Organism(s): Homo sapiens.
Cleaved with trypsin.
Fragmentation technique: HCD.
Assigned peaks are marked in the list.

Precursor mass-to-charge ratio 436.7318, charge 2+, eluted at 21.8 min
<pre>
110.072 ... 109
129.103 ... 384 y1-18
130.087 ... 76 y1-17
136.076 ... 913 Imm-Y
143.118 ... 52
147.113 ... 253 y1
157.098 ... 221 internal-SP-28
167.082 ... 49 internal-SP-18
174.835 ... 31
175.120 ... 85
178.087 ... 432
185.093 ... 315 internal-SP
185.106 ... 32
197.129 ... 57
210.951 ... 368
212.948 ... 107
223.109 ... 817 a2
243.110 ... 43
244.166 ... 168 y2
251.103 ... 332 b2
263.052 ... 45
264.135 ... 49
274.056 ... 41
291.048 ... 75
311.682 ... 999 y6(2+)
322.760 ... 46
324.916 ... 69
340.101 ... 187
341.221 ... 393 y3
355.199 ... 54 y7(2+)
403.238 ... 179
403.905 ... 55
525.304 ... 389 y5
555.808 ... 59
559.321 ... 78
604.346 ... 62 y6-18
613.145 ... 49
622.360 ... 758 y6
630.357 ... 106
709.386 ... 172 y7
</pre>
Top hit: YSPSPPPK
Posterior probability: 0.99
Modified residues: none; Theoretical neutral mass: 871.4440 Da; Backbone bonds with an ion: 6 of 7; Organism: Homo sapiens; Observed mass: 871.449 Da